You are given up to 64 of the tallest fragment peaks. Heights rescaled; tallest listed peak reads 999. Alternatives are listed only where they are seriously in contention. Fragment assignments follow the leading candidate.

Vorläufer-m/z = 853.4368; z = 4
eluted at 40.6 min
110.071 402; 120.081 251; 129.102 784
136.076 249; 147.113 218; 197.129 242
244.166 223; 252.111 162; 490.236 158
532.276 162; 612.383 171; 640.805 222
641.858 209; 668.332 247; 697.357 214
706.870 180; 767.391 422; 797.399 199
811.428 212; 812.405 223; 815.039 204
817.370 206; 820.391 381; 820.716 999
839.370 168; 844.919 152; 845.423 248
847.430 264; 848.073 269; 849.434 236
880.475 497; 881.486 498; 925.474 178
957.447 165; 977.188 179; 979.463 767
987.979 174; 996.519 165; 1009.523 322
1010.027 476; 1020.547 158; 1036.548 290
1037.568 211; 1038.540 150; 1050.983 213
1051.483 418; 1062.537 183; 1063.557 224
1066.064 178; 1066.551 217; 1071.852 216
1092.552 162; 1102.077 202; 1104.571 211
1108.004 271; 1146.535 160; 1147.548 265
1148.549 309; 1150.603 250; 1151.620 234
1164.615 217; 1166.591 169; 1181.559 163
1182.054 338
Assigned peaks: 979.46: y10; 490.24: y10^2; 1009.52: y19^2; 1066.06: y20^2 +I; 252.11: b2 +HN; 640.81: b11^2; 697.36: b12^2 +I; 811.43: b21^3; 1062.54: b9-H2O; 1038.54: b18-NH3^2; 110.07: immonium H; 136.08: immonium Y; 1010.03: y19^2 13C
Peptide call: HNITEDELKEAISEIEKLNPKPGGSYAGNTR (60%)
Precursor neutral mass: 3409.718 Da

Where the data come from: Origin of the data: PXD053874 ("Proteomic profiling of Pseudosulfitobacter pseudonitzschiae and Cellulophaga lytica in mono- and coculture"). The study covers Cellulophaga lytica and Pseudosulfitobacter pseudonitzschiae. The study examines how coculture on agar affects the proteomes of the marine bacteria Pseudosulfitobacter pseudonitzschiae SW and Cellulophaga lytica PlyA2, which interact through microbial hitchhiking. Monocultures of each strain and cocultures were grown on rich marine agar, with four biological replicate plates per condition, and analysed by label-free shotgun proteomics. Experimental condition: material: cells from agar colonies; medium: RMAR agar (1.2% agar). The proteins underwent trypsin digestion. Measured on Orbitrap Exploris 480 (HCD).